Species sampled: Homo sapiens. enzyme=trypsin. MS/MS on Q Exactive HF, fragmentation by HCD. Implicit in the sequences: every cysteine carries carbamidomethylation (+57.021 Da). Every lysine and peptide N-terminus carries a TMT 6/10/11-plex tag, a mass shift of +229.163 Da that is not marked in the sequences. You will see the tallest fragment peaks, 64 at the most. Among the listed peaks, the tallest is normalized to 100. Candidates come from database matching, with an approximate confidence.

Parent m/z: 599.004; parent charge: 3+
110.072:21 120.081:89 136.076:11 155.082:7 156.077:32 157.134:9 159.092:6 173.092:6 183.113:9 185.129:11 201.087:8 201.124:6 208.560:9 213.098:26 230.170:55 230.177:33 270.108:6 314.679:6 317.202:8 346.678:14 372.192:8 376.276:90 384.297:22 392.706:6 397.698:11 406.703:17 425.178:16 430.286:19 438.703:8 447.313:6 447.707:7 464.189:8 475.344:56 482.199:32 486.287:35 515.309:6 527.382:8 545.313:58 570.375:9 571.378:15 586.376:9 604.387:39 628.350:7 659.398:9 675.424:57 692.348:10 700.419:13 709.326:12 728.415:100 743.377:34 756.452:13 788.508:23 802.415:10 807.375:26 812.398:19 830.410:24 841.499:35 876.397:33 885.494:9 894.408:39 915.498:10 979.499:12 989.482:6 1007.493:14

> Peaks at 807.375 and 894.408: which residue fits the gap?
Measured gap 87.033 versus residue mass 87.032: a match to serine (S).

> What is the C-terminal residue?
Lysine, symbol K.

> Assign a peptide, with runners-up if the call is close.
1) SLDM[Oxidation]DSIIAEVK	99%

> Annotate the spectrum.
230.170 cleaved tag | 317.202 b1 | 376.276 y1 | 430.286 b2 | 475.344 y2 | 545.313 b3 | 586.376 y3-H2O | 604.387 y3 | 628.350 b4-CH4SO | 675.424 y4 | 692.348 b4 | 743.377 b5-CH4SO | 788.508 y5 | 807.375 b5 | 830.410 b6-CH4SO | 876.397 b6-H2O | 894.408 b6 | 979.499 a7 | 989.482 b7-H2O | 1007.493 b7

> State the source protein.
Keratin, type II cytoskeletal 8 (KRT8, P05787), residues 253 to 264.

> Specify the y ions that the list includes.
y1, y2, y3, y4 and y5.

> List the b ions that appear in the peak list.
b1, b2, b3, b4, b5, b6 and b7.

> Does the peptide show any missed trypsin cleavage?
Zero.